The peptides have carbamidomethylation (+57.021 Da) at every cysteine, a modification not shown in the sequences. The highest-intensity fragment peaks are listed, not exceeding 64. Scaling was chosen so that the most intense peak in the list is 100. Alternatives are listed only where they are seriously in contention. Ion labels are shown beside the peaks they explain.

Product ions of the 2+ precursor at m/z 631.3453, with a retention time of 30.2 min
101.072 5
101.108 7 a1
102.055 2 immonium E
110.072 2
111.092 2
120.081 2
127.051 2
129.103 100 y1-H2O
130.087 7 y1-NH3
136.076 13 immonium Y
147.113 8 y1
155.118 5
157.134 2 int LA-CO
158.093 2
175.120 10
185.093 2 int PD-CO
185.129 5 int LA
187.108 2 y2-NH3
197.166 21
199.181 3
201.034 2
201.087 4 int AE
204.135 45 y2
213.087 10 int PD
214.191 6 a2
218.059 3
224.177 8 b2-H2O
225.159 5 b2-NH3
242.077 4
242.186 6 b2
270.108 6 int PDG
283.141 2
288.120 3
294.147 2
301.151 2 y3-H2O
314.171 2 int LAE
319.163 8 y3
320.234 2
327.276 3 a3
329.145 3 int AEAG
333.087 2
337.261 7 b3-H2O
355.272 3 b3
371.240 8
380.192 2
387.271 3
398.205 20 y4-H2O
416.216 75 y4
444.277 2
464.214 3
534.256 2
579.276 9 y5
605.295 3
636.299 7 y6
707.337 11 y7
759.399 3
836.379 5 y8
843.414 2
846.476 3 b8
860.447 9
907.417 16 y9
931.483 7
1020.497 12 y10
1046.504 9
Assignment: KLLAEAGYPDGK, probability 99%
Modified residues: none | Mass error: +3.7 ppm | Matched intensity: 77% | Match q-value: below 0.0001 | From protein: Solute-binding protein family 5 domain-containing protein (HMPREF9195_01266, A0AA87NS15) | Residues: 361-372 | Order not shown by the fragments: K1-L2
Likely interfering peptide: GCDATEQDLVR (2+), giving y1 175.120, b2 218.059, b3 333.087, y3 387.271, y6 759.399, y7 860.447, y8 931.483

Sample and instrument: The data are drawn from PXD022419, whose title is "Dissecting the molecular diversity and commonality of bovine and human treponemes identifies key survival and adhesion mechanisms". Experimental condition: material: cell pellet. Proteolytic enzyme: trypsin. The measurements were made on Q Exactive.